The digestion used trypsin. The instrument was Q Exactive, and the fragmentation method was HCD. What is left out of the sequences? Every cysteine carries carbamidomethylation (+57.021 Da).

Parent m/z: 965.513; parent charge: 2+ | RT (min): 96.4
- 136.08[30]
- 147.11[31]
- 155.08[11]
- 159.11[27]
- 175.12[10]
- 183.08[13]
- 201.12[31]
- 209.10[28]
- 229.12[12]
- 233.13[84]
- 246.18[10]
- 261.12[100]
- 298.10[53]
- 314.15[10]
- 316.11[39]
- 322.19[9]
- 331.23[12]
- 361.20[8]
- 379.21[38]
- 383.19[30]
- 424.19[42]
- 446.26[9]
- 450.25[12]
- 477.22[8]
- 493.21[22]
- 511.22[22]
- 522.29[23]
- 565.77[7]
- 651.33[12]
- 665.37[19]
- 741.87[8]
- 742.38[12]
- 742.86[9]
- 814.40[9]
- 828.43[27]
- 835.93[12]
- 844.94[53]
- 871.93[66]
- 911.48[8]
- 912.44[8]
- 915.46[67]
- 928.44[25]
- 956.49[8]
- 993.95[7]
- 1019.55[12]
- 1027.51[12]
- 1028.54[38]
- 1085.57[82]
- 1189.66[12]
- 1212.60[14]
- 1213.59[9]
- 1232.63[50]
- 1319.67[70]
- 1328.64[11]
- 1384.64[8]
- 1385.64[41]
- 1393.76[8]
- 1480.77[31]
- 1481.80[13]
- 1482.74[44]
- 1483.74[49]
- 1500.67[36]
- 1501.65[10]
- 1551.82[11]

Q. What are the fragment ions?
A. 147.11 = y1; 331.23 = y3; 446.26 = y4; 1019.55 = y9; 1189.66 = y11; 1393.76 = y13; 1480.77 = y14; 1551.82 = y15; 844.94 = y16++; 379.21 = b3; 450.25 = b4; 911.48 = b9; 835.93 = b16++; 361.20 = b3-H2O

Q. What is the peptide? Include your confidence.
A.
1. IQHASGFGIQFNAIDAIK - firm

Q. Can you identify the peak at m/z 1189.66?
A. m/z 1189.66 is assigned as y11, that is, the last 11 residues (GIQFNAIDAIK), charge 1+.

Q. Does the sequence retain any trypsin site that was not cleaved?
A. The peptide contains none.

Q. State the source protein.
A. TIP41-like protein (NEMVEDRAFT_v1g232080, A7RPF4), residues 51 to 68.

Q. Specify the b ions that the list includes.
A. b3, b4, b9 and b16.